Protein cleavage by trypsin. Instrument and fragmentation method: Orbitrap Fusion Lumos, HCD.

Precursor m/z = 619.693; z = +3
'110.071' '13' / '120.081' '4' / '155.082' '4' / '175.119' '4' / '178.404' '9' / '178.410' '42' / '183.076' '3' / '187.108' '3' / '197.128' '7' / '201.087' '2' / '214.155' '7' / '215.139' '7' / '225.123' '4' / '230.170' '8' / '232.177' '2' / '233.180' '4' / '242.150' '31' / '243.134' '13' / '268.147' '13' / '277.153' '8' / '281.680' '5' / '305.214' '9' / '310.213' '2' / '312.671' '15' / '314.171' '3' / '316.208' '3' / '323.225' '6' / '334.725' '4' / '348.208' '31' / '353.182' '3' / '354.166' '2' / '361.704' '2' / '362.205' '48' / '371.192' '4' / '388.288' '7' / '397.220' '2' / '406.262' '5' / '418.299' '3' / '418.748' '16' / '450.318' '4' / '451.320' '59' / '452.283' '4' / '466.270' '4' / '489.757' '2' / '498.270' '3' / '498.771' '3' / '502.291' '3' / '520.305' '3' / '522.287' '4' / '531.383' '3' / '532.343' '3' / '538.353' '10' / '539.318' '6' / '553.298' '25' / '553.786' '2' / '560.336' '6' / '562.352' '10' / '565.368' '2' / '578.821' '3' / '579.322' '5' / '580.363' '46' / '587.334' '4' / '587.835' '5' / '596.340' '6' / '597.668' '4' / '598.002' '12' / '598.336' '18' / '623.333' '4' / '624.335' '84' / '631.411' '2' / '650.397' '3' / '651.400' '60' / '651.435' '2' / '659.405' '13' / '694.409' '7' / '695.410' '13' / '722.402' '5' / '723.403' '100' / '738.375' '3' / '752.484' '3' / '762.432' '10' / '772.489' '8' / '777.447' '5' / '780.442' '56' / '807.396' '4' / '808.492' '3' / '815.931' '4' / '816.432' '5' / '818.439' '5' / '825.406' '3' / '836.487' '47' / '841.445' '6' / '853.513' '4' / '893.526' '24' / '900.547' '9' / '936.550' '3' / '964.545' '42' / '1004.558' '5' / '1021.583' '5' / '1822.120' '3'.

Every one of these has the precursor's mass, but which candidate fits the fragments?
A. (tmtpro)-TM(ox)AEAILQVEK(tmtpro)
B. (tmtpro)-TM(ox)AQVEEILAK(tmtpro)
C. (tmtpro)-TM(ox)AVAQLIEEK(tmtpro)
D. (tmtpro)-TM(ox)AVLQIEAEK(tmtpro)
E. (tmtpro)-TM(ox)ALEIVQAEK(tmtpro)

D: (tmtpro)-TM(ox)AVLQIEAEK(tmtpro).

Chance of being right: 0.99
Peaks accounted for:
- 451.320: y1
- 580.363: y2
- 651.400: y3
- 780.442: y4
- 893.526: y5
- 1021.583: y6
- 406.262: b1
- 553.298: b2
- 624.335: b3
- 723.403: b4
- 836.487: b5
- 964.545: b6
- 562.352: y2-H2O
- 281.680: y2-H2O++
- 762.432: y4-H2O
- 1004.558: y6-NH3
- 502.291: y6-H2O++
- 560.336: b3-CH4SO
- 659.405: b4-CH4SO
- 772.489: b5-CH4SO
- 900.547: b6-CH4SO
- 596.340: a3
- 695.410: a4
- 808.492: a5
- 936.550: a6
- 183.076: internal-EA-H2O
- 201.087: internal-EA
- 214.155: internal-LQ-CO
- 215.139: internal-IE-CO
- 225.123: internal-IE-H2O
- 242.150: internal-LQ
- 243.134: internal-IE
- 314.171: internal-IEA
- 353.182: internal-QIE-H2O
- 371.192: internal-QIE
- 305.214: tag ion